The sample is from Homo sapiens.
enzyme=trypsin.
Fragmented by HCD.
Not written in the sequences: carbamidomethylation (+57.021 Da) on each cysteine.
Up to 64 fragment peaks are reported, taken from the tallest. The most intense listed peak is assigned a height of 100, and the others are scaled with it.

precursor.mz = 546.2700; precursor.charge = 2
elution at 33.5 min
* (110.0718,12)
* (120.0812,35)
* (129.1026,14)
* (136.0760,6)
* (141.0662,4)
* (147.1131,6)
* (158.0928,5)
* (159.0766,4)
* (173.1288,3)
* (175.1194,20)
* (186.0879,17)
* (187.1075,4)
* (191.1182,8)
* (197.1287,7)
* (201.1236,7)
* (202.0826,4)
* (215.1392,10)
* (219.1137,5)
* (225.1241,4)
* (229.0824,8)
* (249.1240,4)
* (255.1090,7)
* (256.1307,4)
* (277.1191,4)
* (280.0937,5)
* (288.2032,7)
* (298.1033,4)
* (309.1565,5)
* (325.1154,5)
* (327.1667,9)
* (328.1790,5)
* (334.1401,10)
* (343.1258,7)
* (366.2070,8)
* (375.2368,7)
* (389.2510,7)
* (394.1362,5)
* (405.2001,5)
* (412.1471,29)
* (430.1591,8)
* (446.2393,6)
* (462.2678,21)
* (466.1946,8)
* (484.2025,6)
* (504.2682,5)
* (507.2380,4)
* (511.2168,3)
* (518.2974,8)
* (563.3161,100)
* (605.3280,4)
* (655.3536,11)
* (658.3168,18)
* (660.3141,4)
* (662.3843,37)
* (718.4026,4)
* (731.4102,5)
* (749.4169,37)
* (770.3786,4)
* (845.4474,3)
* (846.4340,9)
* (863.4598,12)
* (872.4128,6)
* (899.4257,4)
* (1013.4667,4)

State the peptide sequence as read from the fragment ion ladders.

The precursor at m/z 546.2700, charge 2+, has a neutral mass of 1090.525 Da.

y-ion series, C-terminus onward, starting at 19.018 (water plus a proton):
y1 175.1194: +156.1016 = R
y2 288.2032: +113.0838 = L/I
y3 375.2368: +87.0336 = S
y4 462.2678: +87.0310 = S
y5 563.3161: +101.0483 = T
y6 662.3843: +99.0682 = V
y7 749.4169: +87.0326 = S
y8 863.4598: +114.0429 = N
What is left from the last y ion to MH+: 228.07 = a mass that would fit N + N

b ions: N-terminus first, starting mass one proton (1.007):
b2 229.0824: +228.0751 = a gap (could be M + P, or N + N, in either order)
b3 343.1258: +114.0434 = N
b4 430.1591: +87.0333 = S

The steps fix <gap 228.0751>NSVTSSLR, where a mass stands for residues that they leave open. Leu and Ile weigh the same, so both are written L.

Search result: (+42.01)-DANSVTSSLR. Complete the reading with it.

(+42.01)-DA weighs 228.075, for the gap of 228.0751.
Total: 1090.525 Da calculated, 1090.525 Da from the precursor.

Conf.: 0.99
Peak labels: [(175.12, "y1"), (288.20, "y2"), (375.24, "y3"), (462.27, "y4"), (563.32, "y5"), (662.38, "y6"), (749.42, "y7"), (863.46, "y8"), (229.08, "b2"), (343.13, "b3"), (430.16, "b4"), (158.09, "y1-NH3"), (731.41, "y7-H2O"), (366.21, "y7-H2O^2"), (845.45, "y8-H2O"), (846.43, "y8-NH3"), (325.12, "b3-H2O"), (412.15, "b4-H2O"), (511.22, "b5-H2O"), (173.13, "int. VT-CO"), (186.09, "int. AN"), (187.11, "int. SV"), (201.12, "int. VT"), (202.08, "int. NS")]